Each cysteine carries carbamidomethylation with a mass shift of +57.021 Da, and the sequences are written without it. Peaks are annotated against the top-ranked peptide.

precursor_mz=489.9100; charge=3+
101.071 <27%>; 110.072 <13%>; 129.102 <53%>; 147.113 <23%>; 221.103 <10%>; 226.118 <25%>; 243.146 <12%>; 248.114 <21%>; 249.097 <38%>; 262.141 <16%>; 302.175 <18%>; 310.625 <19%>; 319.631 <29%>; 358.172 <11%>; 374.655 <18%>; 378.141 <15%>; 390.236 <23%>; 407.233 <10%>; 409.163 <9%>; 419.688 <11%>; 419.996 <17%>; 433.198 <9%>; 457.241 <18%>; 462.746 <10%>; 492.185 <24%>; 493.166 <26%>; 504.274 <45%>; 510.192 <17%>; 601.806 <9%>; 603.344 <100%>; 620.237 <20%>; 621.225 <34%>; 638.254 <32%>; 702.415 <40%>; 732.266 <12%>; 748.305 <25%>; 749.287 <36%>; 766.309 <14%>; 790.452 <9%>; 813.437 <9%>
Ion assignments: 147.113 y1 +K, 262.141 y2 +D, 390.236 y3 +K, 504.274 y4 +N, 603.344 y5 +V, 302.175 y5^2, 702.415 y6 +V, 601.806 y10^2, 510.192 b4, 638.254 b5 +Q, 319.631 b5^2, 766.309 b6 +Q, 433.198 b7^2 +V, 129.102 y1-18, 813.437 y7-17, 407.233 y7-17^2, 248.114 b2-18, 249.097 b2-17, 378.141 b3-17, 492.185 b4-18, 493.166 b4-17, 620.237 b5-18, 621.225 b5-17, 310.625 b5-18^2, 748.305 b6-18, 749.287 b6-17, 374.655 b6-18^2, 101.071 a1, 243.146 NK internal, 358.172 NKD internal, 457.241 VNKD internal, 110.072 H immonium
Putative peptide: QHEDQQVVNKDK
Match probability: 0.99
Mods: none; Molecular formula: C60H98N20O23; Taxon: Mus musculus; Order not shown by the fragments: Q1-H2, E3-D4

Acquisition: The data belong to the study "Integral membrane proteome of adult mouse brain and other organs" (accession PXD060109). The sample derives from Mus musculus. Conditions of this sample: genotype: wild type; material: spleen; extract: integral membrane fraction (carbonate-extracted); time: adult. The peptides come from proteins digested with trypsin.